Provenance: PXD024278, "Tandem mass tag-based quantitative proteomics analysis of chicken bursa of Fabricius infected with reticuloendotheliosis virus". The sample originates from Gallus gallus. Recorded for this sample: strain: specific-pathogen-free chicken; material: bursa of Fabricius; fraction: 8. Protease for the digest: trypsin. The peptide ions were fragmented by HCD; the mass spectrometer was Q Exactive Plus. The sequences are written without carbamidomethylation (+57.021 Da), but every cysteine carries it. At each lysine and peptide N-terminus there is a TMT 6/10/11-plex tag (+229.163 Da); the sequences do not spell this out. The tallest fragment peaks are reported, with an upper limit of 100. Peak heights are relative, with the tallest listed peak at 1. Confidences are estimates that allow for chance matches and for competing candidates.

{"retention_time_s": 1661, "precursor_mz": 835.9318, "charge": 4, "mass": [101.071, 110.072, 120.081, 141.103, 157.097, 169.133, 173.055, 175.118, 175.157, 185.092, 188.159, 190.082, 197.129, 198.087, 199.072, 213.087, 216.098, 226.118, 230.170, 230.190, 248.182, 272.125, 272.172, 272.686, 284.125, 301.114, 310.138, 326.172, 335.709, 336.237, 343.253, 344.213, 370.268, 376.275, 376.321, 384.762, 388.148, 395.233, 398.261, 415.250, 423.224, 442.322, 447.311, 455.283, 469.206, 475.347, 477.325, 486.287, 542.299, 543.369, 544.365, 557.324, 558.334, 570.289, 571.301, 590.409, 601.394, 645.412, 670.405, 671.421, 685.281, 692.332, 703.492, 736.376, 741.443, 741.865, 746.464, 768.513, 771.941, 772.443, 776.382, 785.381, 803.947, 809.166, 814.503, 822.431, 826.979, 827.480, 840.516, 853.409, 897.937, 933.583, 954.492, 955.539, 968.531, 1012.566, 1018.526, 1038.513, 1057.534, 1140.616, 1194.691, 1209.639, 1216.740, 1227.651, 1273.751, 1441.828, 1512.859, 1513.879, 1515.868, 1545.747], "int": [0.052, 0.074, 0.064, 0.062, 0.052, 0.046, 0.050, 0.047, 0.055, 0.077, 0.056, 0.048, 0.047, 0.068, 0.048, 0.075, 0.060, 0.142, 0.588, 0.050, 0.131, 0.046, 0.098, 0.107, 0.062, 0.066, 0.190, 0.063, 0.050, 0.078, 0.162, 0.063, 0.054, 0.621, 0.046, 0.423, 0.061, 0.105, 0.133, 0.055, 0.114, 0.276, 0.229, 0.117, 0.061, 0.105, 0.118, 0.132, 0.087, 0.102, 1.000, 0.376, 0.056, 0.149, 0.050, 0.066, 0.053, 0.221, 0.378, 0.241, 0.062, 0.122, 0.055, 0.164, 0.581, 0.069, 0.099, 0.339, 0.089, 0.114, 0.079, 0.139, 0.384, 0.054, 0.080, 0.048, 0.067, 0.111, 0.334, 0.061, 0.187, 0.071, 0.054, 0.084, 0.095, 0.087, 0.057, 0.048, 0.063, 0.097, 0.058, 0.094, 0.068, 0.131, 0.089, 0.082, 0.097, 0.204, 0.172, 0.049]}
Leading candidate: NAAALAVN(+0.98)GQSPPDIFPADGQSENTTPAK, probability 99%
Monoisotopic mass: 3339.6989 Da
Precursor error: -0.2 ppm
Matched intensity: 47%
Cleavages seen: 16 of 28
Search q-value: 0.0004
Taxon: Gallus gallus
Measured neutral mass: 3339.698 Da
Order not shown by the fragments: P12-N24
Annotated peaks:
544.37 y3
376.28 y1
230.17 intact tag
741.44 b6
670.41 b5
557.32 b4
840.52 b7
447.31 y2
645.41 y4
310.14 int PPD
570.29 int PPDIF
486.29 b3
1227.65 b11
423.22 int PPDI
272.69 y3++
746.46 y5
1140.62 b10
1209.64 b11-H2O
1012.57 b9
955.54 b8
301.11 int N(+0.98)GQ
120.08 F immonium
344.21 b1
1057.53 y18++
326.17 int PDI
284.13 int PAD
469.21 int PADGQ
388.15 int N(+0.98)GQS
415.25 b2
101.07 Q immonium
272.13 int VN(+0.98)G